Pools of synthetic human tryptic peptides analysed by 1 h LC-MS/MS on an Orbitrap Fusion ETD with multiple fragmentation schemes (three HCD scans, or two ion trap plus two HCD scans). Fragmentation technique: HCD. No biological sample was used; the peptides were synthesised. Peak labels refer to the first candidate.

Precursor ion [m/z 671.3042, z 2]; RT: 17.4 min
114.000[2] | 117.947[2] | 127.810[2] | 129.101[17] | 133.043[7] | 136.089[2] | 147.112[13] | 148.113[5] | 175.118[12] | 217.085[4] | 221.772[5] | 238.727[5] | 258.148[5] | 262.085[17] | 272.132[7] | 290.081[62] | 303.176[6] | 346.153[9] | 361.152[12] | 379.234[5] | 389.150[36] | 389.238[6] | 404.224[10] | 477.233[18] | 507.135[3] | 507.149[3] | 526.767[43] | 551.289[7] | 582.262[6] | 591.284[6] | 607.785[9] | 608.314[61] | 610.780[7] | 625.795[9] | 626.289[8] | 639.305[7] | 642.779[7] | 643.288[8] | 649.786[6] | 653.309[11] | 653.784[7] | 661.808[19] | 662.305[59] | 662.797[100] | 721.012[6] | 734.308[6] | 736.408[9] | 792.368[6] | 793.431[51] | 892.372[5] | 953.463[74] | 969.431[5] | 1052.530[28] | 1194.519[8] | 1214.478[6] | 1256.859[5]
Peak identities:
- 133.043: a1
- 175.118: y1
- 262.085: a2
- 290.081: b2
- 303.176: y2
- 346.153: int C[+57.0215]GK
- 361.152: a3
- 389.150: b3
- 404.224: y3
- 477.233: y8(2+)
- 526.767: y9(2+)
- 551.289: y4
- 591.284: y10(2+)
- 608.314: y5
- 662.305: precursor-18(2+)
- 662.797: precursor-17(2+)
- 736.408: y6
- 793.431: y7
- 953.463: y8
- 1052.530: y9
Peptide matches: {"C[+57.0215]EVC[+57.0215]GKGFTQR": "almost certain, 99%"}
Chemical formula: C54H88N18O18S2
Precursor error: -2.0 ppm
Bonds covered: 10 of 10
Precursor neutral mass: 1340.594 Da
Order taken from the database: none